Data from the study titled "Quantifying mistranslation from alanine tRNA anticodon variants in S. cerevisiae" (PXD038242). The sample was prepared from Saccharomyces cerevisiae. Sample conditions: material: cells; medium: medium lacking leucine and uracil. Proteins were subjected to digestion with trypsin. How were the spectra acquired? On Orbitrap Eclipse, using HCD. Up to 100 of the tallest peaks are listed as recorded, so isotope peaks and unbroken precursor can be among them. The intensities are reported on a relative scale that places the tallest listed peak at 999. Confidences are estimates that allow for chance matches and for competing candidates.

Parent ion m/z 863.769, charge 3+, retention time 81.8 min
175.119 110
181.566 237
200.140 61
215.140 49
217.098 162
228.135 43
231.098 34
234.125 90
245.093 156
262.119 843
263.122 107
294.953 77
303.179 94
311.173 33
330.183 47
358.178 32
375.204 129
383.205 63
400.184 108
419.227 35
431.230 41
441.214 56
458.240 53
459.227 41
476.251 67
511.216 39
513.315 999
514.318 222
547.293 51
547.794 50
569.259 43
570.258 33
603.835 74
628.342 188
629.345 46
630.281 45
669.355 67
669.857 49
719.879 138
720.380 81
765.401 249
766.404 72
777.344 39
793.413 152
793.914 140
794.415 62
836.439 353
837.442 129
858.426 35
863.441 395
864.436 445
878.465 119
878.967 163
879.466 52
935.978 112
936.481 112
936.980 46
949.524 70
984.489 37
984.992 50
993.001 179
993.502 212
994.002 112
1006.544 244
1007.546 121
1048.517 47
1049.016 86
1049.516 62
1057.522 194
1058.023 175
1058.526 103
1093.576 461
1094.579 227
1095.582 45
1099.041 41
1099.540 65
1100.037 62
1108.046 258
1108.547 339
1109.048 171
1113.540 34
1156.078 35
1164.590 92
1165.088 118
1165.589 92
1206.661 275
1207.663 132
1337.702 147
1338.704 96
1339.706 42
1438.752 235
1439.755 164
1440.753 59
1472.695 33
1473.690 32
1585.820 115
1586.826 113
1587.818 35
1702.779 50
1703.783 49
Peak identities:
y1	175.12
y2	303.18
y4	513.32
y5	628.34
y6	765.40
y6²⁺	383.21
y7	836.44
y8	949.52
y9	1006.54
y10	1093.58
y10²⁺	547.29
y11	1206.66
y11²⁺	603.84
y12	1337.70
y12²⁺	669.36
y13	1438.75
y13²⁺	719.88
y14	1585.82
y14²⁺	793.41
y15²⁺	878.47
y16²⁺	935.98
y17²⁺	993.00
y18²⁺	1057.52
y19²⁺	1108.05
y20²⁺	1164.59
b2	262.12
b3	375.20
b4	476.25
y17-NH3²⁺	984.49
y18-H2O²⁺	1048.52
y18-NH3²⁺	1049.02
y19-H2O²⁺	1099.04
y19-NH3²⁺	1099.54
y20-NH3²⁺	1156.08
b2-NH3	245.09
b3-NH3	358.18
b4-H2O	458.24
b4-NH3	459.23
a2	234.13
int NL-CO	200.14
int LT	215.14
int NL	228.14
int TE	231.10
int NDK[Acetyl]	400.18
int K[Acetyl]FT	419.23
b2 M+1	263.12
y4 M+1	514.32
y10²⁺ M+1	547.79
y5 M+1	629.35
y12²⁺ M+1	669.86
y13²⁺ M+1	720.38
y6 M+1	766.40
y14²⁺ M+1	793.91
y14²⁺ M+2	794.42
y7 M+1	837.44
y15²⁺ M+1	878.97
y15²⁺ M+2	879.47
y16²⁺ M+1	936.48
y16²⁺ M+2	936.98
y17-NH3²⁺ M+1	984.99
y17²⁺ M+1	993.50
y17²⁺ M+2	994.00
y9 M+1	1007.55
y18-NH3²⁺ M+1	1049.52
y18²⁺ M+1	1058.02
y18²⁺ M+2	1058.53
y10 M+1	1094.58
y10 M+2	1095.58
y19-NH3²⁺ M+1	1100.04
y19²⁺ M+1	1108.55
y19²⁺ M+2	1109.05
y20²⁺ M+1	1165.09
y20²⁺ M+2	1165.59
y11 M+1	1207.66
y12 M+1	1338.70
y12 M+2	1339.71
y13 M+1	1439.76
y13 M+2	1440.75
y14 M+1	1586.83
y14 M+2	1587.82
ID: FNLTENDK[Acetyl]FTMLSGIAHDPIQR (confidence 99%)
Formula: C114H177N31O36S
Share of listed intensity explained: 85%
Cleavages seen: 19 of 21
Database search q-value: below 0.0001
Neutral mass: 2588.285 Da
Order not shown by the fragments: F1-N2, P19-I20